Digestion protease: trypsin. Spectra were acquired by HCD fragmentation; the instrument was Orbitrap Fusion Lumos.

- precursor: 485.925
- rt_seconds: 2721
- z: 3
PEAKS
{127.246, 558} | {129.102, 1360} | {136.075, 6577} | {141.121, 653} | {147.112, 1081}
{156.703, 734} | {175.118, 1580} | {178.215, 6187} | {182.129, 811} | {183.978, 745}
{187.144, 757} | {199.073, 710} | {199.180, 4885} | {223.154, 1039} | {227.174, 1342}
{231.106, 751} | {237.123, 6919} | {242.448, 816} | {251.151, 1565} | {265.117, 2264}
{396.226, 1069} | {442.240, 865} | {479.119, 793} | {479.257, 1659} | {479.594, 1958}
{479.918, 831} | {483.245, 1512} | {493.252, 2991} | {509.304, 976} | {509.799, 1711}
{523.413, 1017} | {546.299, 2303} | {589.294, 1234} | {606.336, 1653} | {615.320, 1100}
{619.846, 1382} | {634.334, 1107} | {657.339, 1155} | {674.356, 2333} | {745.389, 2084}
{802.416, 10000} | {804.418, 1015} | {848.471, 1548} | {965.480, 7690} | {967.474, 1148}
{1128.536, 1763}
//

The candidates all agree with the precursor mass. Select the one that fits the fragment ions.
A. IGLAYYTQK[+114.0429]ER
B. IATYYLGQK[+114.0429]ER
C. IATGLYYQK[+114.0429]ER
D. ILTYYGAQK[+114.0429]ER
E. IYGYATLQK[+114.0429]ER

Option: D; peptide: ILTYYGAQK[+114.0429]ER. The counts of b and y ions that match are 3 for A, 3 for B, 3 for C, 9 for D and 3 for E.

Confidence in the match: very high, 99%
Peak identities: imm(Y) at 136.075 | y1 at 175.118 | a2 at 199.180 | b2 at 227.174 | internal-TY-28 at 237.123 | internal-TY at 265.117 | internal-AQK[+114.0429] at 442.240 | prec-18^3+ at 479.918 | y7^2+ at 483.245 | y3 at 546.299 | y4-17 at 657.339 | y4 at 674.356 | y5 at 745.389 | y6 at 802.416 | y7 at 965.480 | y8 at 1128.536